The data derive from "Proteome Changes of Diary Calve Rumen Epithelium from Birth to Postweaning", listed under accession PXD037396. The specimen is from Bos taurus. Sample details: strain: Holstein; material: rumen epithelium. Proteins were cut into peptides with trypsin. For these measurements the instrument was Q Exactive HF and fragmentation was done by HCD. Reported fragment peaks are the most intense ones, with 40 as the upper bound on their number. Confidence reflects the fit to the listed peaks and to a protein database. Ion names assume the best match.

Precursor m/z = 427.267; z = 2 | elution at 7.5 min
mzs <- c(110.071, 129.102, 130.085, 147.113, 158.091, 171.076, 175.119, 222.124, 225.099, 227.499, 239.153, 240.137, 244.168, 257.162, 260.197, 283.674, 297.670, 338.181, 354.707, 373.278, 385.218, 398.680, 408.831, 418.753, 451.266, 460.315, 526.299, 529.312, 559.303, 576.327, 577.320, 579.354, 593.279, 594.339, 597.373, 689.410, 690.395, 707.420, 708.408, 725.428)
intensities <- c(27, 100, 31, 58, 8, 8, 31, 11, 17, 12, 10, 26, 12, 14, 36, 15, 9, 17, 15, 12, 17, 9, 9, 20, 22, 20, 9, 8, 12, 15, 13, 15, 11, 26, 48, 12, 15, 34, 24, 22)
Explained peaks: {"imm. H": 110.071, "y1-H2O+": 129.102, "y1-NH3+": 130.085, "y1+": 147.113, "int(HS)": 225.099, "b2-H2O+": 239.153, "b2-NH3+": 240.137, "b2+": 257.162, "y2+": 260.197, "b5++": 297.670, "int(HSL)": 338.181, "y6-NH3++": 354.707, "y3+": 373.278, "p-NH3++": 418.753, "int(HSLL)": 451.266, "y4+": 460.315, "b5-H2O+": 576.327, "b5-NH3+": 577.320, "y5-H2O+": 579.354, "b5+": 594.339, "y5+": 597.373, "b6-H2O+": 689.410, "b6-NH3+": 690.395, "b6+": 707.420, "y6-NH3+": 708.408, "y6+": 725.428}
Matches:
1. KQHSLLK, probability 0.99
PTMs: none | Monoisotopic mass: 852.5181 Da | Explained intensity: 79% | Backbone bonds with an ion: 6 of 6 | From protein: Small ribosomal subunit protein uS19 (RPS15, Q56K10) | Position in protein: 52-58 | Organism: Bos taurus | Precursor neutral mass: 852.519 Da | Stretches of unproven order: none